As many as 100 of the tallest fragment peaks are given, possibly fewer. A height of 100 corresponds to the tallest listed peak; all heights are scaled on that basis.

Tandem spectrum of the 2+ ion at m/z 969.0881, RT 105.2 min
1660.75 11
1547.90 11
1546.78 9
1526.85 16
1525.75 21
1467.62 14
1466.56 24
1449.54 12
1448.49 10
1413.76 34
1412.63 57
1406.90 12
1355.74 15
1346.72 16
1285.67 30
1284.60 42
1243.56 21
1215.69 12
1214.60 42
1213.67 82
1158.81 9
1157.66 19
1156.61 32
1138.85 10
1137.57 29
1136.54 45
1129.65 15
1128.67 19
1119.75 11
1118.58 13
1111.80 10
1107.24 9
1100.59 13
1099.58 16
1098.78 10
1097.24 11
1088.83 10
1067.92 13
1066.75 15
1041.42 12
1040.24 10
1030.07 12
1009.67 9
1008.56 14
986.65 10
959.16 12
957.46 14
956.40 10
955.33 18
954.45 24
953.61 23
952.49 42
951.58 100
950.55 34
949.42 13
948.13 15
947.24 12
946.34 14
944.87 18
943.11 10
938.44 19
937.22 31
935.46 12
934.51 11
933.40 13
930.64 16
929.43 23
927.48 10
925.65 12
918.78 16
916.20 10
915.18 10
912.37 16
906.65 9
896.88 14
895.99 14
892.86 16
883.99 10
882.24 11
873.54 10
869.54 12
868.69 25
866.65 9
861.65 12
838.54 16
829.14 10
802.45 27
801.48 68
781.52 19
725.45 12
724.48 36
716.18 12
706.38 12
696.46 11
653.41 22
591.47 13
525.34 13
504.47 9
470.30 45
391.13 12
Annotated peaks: 951.58 -> b11, 1213.67 -> y12, 801.48 -> y7, 1412.63 -> y15, 1136.54 -> b13, 1284.60 -> y13, 952.49 -> b11 13C, 1214.60 -> y12 13C, 724.48 -> b8, 1413.76 -> y15 13C, 1156.61 -> y11, 1285.67 -> y13 13C, 1137.57 -> b13 13C, 802.45 -> y7 13C, 929.43 -> y8, 653.41 -> b7, 1525.75 -> y16, 1157.66 -> y11 13C, 781.52 -> b9, 1346.72 -> b15, 1526.85 -> y16 13C, 1099.58 -> y10, 838.54 -> b10, 1355.74 -> y14, 1008.56 -> b12, 525.34 -> b5, 1118.58 -> b13-H2O, 1100.59 -> y10 13C, 591.47 -> y5, 706.38 -> b8-H2O, 725.45 -> b8 13C, 391.13 -> y3, 1547.90 -> b17 13C, 696.46 -> a8, 1119.75 -> b13-H2O 13C, 986.65 -> y9, 1546.78 -> b17, 1009.67 -> b12 13C
Candidate peptides:
1) KVAILGAAGGIGQPLSLLMK: 99%
Modifications: none | Calculated mass: 1936.1543 Da | Mass error: +3.8 ppm | Matched intensity: 53% | Protein: Malate dehydrogenase (KIW84_044187, A0A9D5AQ33) | Residues: 68-87 | Observed mass: 1936.162 Da

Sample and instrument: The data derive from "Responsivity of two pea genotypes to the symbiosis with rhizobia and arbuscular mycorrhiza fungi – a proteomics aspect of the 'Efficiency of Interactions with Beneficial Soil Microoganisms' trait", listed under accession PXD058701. Source species: Lathyrus oleraceus. Conditions of this sample: strain: k-3358 (low responsive); material: root; treatment: non-inoculated control; time: 4 weeks growth; medium: non-sterile soil. Digestion protease: trypsin. Run on LTQ Orbitrap, fragmented with CID. Fragments were measured at unit resolution, so match them within 0.5 m/z.